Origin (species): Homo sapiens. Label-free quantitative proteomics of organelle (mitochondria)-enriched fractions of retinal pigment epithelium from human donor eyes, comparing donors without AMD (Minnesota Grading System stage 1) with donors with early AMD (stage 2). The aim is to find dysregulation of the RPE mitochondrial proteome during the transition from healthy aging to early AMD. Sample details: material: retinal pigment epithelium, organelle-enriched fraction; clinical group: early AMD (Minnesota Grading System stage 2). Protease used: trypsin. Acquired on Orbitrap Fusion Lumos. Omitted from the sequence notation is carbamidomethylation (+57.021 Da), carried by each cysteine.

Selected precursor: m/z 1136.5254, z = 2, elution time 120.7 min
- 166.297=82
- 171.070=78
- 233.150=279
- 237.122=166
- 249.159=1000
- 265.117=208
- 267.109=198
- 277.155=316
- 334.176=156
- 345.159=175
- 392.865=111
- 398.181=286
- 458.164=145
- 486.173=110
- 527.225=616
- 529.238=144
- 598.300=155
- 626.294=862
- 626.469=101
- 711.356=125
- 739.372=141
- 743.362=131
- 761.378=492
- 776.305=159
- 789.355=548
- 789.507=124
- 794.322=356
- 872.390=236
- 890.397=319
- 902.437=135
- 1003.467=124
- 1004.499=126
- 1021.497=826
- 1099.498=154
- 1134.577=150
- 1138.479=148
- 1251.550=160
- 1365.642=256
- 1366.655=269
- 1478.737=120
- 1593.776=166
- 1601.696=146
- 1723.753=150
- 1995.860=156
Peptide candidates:
1) IYGSEEDLCALPYHEVYTI, firm
Modifications: only the fixed ones
Elemental formula: C103H150N22O34S
Bond coverage: 9 of 18
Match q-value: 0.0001
Protein's organism: Homo sapiens
Cleavage: one end was not made by the enzyme
Peak labels: 249.159 -> a2, 626.294 -> internal PYHEV, 1021.497 -> y8, 527.225 -> internal PYHE, 789.355 -> internal PYHEVY, 761.378 -> y6, 794.322 -> b7, 277.155 -> b2, 398.181 -> internal PYH, 233.150 -> y2, 1366.655 -> y11 M+1, 1365.642 -> y11, 265.117 -> internal YT, 267.109 -> internal HE, 345.159 -> internal LCA, 237.122 -> internal YT-CO, 1593.776 -> y13, 1251.550 -> b11, 776.305 -> b7-H2O, 334.176 -> b3, 1134.577 -> y9, 1138.479 -> b10, 529.238 -> internal YHEV, 743.362 -> y6-H2O, 1478.737 -> y12